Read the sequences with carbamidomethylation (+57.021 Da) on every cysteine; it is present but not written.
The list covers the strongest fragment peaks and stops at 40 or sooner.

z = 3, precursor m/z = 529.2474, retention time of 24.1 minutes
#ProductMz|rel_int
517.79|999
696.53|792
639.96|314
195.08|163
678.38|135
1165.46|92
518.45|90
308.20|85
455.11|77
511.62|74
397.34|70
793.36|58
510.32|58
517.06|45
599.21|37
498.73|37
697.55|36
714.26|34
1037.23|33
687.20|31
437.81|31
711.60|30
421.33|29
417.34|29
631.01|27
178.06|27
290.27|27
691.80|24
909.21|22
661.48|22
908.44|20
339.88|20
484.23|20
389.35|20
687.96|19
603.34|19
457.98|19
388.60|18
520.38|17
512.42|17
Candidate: GHLLKEDDCEGQGK [very high]
Mods: only the fixed ones
Formula: C64H104N20O25S
Calculated monoisotopic mass: 1584.7202 Da
Explained intensity: 50%
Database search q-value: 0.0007
Protein: Uncharacterized protein (AVEN_10361_1, A0A8X6T7G4)
Residues: 393-406
Organism: Nephila pilipes
Observed mass: 1584.720 Da
Explained peaks:
195.08	b2
290.27	b3-H2O
308.20	b3
421.33	b4
518.45	y5
599.21	b10²⁺
631.01	y11-H2O²⁺
639.96	y11²⁺
678.38	y6 or b6
691.80	b12²⁺
696.53	y12²⁺
1037.23	y9
1165.46	y10

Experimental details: Species sampled: Nephila pilipes. Sample details: material: dragline silk. Digestion enzyme: trypsin. Measured on LTQ Orbitrap. Expect fragment mass errors of up to 0.5 m/z.